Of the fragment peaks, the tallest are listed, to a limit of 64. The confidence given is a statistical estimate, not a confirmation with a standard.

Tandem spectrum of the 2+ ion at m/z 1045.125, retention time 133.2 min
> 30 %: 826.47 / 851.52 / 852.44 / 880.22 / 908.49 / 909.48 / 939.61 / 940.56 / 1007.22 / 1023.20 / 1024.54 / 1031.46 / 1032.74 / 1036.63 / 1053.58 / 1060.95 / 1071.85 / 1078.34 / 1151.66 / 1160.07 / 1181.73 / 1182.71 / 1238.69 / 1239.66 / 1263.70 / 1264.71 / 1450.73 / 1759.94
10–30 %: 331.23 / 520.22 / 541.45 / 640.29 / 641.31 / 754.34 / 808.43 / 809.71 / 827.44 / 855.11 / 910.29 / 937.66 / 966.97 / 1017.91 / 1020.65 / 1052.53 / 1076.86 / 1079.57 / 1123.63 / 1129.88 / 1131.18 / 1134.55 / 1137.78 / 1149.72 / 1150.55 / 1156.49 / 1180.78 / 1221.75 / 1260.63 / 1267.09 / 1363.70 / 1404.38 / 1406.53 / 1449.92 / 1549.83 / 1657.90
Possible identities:
  [+229.1629]-TPLVSVLLEGPPHSGK[+229.1629] | 0.99
Formula: C90[13C]8H163N21[15N]2O26
Explained intensity: 41%
Bond coverage: 10 of 15
Protein: Vesicle-fusing ATPase (NSF, P46459)
Residues: 534-549
Peaks accounted for:
908.49 y(7)
1181.73 b(9)
851.52 y(6)
1182.71 b(9) iso1
939.61 b(7)
852.44 y(6) iso1
880.22 y(15)++
1263.70 y(10)
1238.69 b(10)
826.47 b(6)
940.56 b(7) iso1
1449.92 y(12)
640.29 y(4)-NH3 or b(4)
1150.55 y(9)
541.45 b(3)
1052.53 b(8)
827.44 b(6) iso1
331.23 b(1)
754.34 y(5)
808.43 b(6)-H2O
520.22 y(3)

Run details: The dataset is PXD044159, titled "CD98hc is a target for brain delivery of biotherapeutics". Derived from Homo sapiens. The study engineers an Fc-based transport vehicle binding CD98hc (SLC3A2) to carry antibodies across the blood-brain barrier, and characterises its kinetics and biodistribution in knock-in mice and cynomolgus monkeys. These runs are TMT-multiplexed proteomics of isolated brain vessels (capillaries), likely used to profile membrane transporter targets such as CD98hc at the blood-brain barrier. The runs are two TMT sets, each split into 8 high-pH fractions. Digest: trypsin. Note that the data were acquired on Orbitrap Fusion with CID fragmentation. Fragment masses are of low resolution, good to about 0.5 m/z.